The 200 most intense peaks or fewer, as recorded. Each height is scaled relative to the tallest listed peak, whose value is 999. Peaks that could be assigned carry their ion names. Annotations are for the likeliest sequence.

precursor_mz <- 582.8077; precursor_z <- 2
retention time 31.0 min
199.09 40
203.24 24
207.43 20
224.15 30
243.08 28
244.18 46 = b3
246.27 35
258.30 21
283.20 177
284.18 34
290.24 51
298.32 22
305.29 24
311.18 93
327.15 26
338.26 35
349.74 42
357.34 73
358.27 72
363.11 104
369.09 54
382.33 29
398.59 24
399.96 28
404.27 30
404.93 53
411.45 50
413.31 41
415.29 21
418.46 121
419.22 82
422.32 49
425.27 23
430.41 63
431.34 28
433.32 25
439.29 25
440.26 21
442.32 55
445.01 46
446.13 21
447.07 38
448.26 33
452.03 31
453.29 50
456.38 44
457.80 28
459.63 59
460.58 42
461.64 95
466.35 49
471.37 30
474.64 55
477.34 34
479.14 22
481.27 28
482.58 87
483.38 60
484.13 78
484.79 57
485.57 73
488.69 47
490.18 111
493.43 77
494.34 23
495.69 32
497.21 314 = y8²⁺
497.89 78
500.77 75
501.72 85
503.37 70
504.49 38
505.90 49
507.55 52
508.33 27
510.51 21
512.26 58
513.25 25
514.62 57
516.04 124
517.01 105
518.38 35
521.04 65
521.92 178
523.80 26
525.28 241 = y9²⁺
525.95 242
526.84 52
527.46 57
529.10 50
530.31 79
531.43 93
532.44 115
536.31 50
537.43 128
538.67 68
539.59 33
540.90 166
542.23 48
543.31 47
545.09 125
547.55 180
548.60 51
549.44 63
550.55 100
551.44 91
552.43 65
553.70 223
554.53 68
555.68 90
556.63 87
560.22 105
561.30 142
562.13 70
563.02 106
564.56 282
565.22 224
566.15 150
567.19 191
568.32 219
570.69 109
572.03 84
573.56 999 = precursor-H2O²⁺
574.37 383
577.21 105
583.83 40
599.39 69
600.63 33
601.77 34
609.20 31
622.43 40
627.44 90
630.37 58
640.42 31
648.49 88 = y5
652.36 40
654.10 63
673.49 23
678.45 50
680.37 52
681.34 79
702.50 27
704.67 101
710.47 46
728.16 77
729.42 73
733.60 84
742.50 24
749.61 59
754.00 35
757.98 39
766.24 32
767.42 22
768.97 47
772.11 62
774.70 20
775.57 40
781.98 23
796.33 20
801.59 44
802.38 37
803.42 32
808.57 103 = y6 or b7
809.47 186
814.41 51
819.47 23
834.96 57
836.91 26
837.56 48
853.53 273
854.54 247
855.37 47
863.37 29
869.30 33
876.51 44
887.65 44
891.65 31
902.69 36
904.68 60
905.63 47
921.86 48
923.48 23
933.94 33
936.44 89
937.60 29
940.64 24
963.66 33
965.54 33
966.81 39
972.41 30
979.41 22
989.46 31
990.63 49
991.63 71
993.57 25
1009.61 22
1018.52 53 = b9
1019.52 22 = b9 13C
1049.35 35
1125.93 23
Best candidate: DGAIC[+57.0215]YKPIK, very high
Modifications: carbamidomethylation on C5
Chemical formula: C52H85N13O15S
Theoretical neutral mass: 1163.6009 Da
Precursor error: -0.0 ppm
Explained intensity: 13%
Bond coverage: 5 of 9
Measured neutral mass: 1163.601 Da
Order taken from the database: I4-C5, Y6-I9

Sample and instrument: Species: Canis lupus familiaris. Sample details: treatment: GST-galectin 8 pull-down; extract: apical biotinylation and two-step affinity purification. Digestion protease: trypsin. Spectra were acquired by CID fragmentation; the instrument was LTQ Orbitrap Elite. Fragment tolerance: 0.5 m/z.